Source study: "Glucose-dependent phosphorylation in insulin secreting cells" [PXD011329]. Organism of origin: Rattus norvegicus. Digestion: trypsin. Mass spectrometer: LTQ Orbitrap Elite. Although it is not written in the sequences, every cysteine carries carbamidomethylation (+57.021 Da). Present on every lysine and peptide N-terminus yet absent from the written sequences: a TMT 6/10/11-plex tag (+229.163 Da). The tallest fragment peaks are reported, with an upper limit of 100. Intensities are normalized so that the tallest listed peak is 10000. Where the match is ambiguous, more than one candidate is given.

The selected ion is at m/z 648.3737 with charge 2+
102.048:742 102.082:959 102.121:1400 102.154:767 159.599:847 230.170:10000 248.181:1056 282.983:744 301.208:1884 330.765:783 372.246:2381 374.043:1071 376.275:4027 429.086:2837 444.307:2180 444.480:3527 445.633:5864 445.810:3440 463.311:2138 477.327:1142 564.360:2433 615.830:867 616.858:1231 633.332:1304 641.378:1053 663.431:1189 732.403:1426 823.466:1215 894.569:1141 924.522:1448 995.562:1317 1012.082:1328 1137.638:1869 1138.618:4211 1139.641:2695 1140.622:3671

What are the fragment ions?
376.275 (y1), 477.327 (y2), 564.360 (y3), 663.431 (y4), 823.466 (y5), 924.522 (y6), 995.562 (y7), 301.208 (b1), 372.246 (b2), 633.332 (b4), 732.403 (b5), 230.170 (whole tag)

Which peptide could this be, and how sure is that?
AATCVSTK
How sure: 0.99
Alternative assignments: none in contention

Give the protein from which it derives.
Mitochondrial antiviral-signaling protein (Mavs, Q66HG9), residues 271 to 278.

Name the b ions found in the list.
b1, b2, b4 and b5.

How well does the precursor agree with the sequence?
The calculated m/z equals 648.3733; accordingly, the error equals +0.6 ppm.

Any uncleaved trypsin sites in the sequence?
None.